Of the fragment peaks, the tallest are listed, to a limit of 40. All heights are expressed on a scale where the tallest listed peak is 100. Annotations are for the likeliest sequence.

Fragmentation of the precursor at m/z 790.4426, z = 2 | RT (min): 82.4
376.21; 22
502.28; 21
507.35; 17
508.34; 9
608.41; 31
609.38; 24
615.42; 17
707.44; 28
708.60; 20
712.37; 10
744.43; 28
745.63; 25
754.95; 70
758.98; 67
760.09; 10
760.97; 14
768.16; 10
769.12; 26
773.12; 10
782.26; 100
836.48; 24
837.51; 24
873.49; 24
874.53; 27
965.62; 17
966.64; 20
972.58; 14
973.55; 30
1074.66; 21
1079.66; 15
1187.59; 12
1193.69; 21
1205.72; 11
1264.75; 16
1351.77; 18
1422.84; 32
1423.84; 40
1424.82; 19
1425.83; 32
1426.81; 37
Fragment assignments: {"376.21": "y1", "507.35": "y2", "608.41": "y3", "707.44": "y4", "836.48": "y5", "965.62": "y6", "502.28": "b3", "615.42": "b4", "744.43": "b5", "873.49": "b6", "972.58": "b7", "1187.59": "b9-NH3", "782.26": "prec-NH3^2"}
Rank 1: [TMT6plex]-SANLEEVTMK[TMT6plex] 99%
Formula: C62[13C]8H120N14[15N]2O22S
Mass error: +0.9 ppm
Explained intensity: 35%
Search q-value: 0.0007
Protein: Protein DEK (DEK, P35659)
Order taken from the database: S1-N3

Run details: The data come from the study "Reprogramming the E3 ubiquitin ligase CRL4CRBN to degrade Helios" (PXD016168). Taxon: Homo sapiens. The study develops small-molecule molecular glues that reprogram the CRL4-CRBN E3 ligase to degrade the Treg transcription factor Helios. Global proteomics in Jurkat cells treated with DMSO (triplicate) or 1 µM of compound ALV1 or ALV2 for 4 hours assesses degradation selectivity, with all conditions multiplexed in one TMT 11-plex pool analysed as 24 fractions. Digestion of the proteins employed trypsin. Spectra were acquired by CID fragmentation; the instrument was Orbitrap Fusion Lumos. Expect fragment mass errors of up to 0.5 m/z.